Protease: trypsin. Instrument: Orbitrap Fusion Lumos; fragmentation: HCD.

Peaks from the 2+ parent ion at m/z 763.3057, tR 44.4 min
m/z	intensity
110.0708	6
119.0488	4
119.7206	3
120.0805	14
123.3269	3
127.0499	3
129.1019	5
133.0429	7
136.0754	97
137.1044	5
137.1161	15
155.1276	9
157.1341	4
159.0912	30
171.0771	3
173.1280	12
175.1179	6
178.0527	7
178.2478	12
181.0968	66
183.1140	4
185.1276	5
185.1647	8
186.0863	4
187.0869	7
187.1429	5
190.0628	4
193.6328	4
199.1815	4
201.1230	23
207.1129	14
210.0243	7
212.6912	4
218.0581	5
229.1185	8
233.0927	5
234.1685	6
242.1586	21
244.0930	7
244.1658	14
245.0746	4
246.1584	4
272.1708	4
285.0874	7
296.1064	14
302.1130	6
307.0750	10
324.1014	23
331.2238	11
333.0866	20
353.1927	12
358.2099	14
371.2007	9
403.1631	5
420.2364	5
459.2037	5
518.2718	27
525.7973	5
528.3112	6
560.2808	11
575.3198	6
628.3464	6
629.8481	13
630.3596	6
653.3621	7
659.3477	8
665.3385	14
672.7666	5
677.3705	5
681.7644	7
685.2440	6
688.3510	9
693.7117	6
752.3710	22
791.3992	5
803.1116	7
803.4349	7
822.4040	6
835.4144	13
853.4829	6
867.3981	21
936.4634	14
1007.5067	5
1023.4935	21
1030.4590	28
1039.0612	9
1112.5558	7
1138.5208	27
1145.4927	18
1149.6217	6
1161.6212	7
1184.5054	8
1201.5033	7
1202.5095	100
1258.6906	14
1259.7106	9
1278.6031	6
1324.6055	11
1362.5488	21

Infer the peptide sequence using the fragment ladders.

Precursor neutral mass is 1524.597 Da (m/z 763.3057, charge state 2+).

y-ion series, C-terminus onward, starting at 19.018 (water plus a proton):
y1 155.1276: +136.1098 = K(+8.01)
y2 242.1586: +87.0310 = S
y3 371.2007: +129.0421 = E
y4 518.2718: +147.0711 = F
y5 665.3385: +147.0667 = F
y6 752.3710: +87.0325 = S
y7 867.3981: +115.0271 = D
y8 1030.4590: +163.0609 = Y
y9 1145.4927: +115.0337 = D
y10 1202.5095: +57.0168 = G
y11 1362.5488: +160.0393 = C(+57.02)
Last y ion to whole peptide (MH+): 163.06 = Y

With a calculated mass of 1524.596 Da, YC[Carbamidomethyl]GDYDSFFESK[Label:13C(6)15N(2)] is the matched peptide.

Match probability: 99%
Fragment ions: y1 +K[Label:13C(6)15N(2)] (155.1276), y2 +S (242.1586), y3 +E (371.2007), y4 +F (518.2718), y5 +F (665.3385), y6 +S (752.3710), y7 +D (867.3981), y8 +Y (1030.4590), y9 +D (1145.4927), y10 +G (1202.5095), y11 +C[Carbamidomethyl] (1362.5488), y11^2 (681.7644), b2 +YC[Carbamidomethyl] (324.1014), y1-18 (137.1161), y3-18 (353.1927), y10-18 (1184.5054), y11-18^2 (672.7666), a2 (296.1064), int C[Carbamidomethyl]G-28 (190.0628), int C[Carbamidomethyl]G (218.0581), int C[Carbamidomethyl]GD (333.0866), F immonium (120.0805), C(cam) immonium (133.0429), Y immonium (136.0754)